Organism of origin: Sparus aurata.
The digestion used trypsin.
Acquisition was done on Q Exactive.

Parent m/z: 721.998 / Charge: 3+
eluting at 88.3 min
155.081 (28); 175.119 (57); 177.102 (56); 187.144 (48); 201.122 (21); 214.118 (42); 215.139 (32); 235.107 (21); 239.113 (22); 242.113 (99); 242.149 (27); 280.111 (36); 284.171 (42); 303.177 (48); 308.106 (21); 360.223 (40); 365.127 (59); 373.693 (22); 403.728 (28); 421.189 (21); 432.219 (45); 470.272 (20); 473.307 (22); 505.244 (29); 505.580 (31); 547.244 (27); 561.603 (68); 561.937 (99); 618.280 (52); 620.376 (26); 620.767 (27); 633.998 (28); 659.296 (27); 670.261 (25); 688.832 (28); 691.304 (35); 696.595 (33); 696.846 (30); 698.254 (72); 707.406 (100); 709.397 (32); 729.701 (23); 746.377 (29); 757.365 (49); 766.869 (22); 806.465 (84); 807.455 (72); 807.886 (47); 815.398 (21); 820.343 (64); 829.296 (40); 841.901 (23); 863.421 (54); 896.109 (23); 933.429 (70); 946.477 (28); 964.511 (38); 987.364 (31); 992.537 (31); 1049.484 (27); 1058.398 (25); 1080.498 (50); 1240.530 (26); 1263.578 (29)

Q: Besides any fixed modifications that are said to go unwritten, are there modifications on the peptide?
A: Yes. Modification list: carbamidomethylation on C1.

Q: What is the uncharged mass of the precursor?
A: Computed: 2162.972 Da. Method: (m/z − 1.00728) × 3.

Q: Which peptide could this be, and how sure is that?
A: C(+57.02)EHDGVMTGANGEVSFINVK
Chance of being right: 99%

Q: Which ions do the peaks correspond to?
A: 360.223 = y3+, 473.307 = y4+, 620.376 = y5+, 670.261 = a6+, 698.254 = b6+, 707.406 = y6+, 829.296 = b7+, 987.364 = b9+, 992.537 = y9+, 1058.398 = b10+

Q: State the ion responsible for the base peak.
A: The ion y6+ gives the peak at m/z 707.406; it corresponds to the last 6 residues (SFINVK), charge 1+.

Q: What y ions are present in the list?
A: y3, y4, y5, y6 and y9.

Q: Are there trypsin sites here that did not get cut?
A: Zero missed sites.